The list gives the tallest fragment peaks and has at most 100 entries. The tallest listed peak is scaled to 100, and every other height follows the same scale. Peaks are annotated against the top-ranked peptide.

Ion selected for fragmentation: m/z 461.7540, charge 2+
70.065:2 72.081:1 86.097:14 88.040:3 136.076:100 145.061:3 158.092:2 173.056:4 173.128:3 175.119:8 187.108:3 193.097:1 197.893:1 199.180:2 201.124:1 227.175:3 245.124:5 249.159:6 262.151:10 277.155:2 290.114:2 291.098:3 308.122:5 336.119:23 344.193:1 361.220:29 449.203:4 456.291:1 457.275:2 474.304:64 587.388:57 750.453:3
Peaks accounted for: {"immonium Y": 136.076, "y4": 474.304, "y5": 587.388, "y3": 361.220, "b3": 336.119, "immonium L/I": 86.097, "y2": 262.151, "y1": 175.119, "YL-CO internal": 249.159, "y2-NH3": 245.124, "a3": 308.122, "b2": 173.056, "b4": 449.203, "VS internal": 187.108, "y6": 750.453, "LL internal": 227.175, "a1": 88.040, "a2": 145.061, "LL-CO internal": 199.180, "YL internal": 277.155, "y4-NH3": 457.275, "y1-NH3": 158.092, "immonium V": 72.081, "y3-NH3": 344.193, "y4-H2O": 456.291}
Possible peptides:
- DGYLLVSR - 99%
Formula: C41H67N11O13 | Calculated monoisotopic mass: 921.4920 Da | Precursor mass error: +1.6 ppm | Share of listed intensity explained: 96% | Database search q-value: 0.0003 | Taxon: Sordaria macrospora | Measured neutral mass: 921.493 Da | Cleavage: one end was not made by the enzyme | Residues whose order the peaks leave open: D1-G2

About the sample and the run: Sample: Sordaria macrospora. Conditions of this sample: strain: R19027 (wild type); genotype: wild type; genome: PRJNA391581; material: mycelium; time: 7 days; medium: BMM liquid medium; method: trypsin digestion, pH 8. Cleavage enzyme: trypsin.